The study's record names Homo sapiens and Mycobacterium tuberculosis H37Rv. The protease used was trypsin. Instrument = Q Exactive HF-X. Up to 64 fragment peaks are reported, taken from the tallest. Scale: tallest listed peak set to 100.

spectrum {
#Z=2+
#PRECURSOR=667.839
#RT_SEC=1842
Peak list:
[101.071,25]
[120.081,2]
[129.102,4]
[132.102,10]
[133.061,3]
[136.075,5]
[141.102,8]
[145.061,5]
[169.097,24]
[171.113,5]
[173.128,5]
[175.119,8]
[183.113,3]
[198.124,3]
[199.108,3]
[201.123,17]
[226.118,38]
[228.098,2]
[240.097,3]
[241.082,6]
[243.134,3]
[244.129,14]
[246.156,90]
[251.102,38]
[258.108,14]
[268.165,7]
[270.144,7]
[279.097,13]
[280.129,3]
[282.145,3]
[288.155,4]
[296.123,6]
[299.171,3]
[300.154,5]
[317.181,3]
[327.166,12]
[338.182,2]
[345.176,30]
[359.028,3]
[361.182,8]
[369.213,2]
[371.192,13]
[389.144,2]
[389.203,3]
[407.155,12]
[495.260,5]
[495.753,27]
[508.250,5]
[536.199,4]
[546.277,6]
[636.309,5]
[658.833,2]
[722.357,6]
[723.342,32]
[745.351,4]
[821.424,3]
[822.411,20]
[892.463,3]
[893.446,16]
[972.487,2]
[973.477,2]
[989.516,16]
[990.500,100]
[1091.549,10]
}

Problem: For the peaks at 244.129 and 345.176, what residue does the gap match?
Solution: Difference 101.047, in line with threonine (T) (residue mass 101.048).

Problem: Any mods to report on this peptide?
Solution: Yes, it has deamidation on N11.

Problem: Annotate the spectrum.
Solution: y9 = 990.50, y2 = 246.16, b3-H2O = 226.12, y6 = 723.34, b4 = 345.18, y9++ = 495.75, Imm-Q = 101.07, internal PA = 169.10, y7 = 822.41, internal VT = 201.12, y8 = 893.45, b3 = 244.13, b4-H2O = 327.17, y10 = 1091.55, y1 = 175.12, internal PA-CO = 141.10, y3 = 361.18, internal TPA = 270.14, internal PAV = 268.17, y10++ = 546.28, y4 = 508.25, b6-H2O = 495.26, y5 = 636.31, internal VT-CO = 173.13, b2 = 145.06, internal AV = 171.11, internal SVT = 288.16, internal VT-H2O = 183.11, internal TP = 199.11, a4 = 317.18, internal VTPA = 369.21, Imm-F = 120.08, p-H2O++ = 658.83, y9-NH3 = 973.48, y9-H2O = 972.49

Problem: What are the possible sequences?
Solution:
- GSVTPAVSQFN[Deamidated]AR: 99%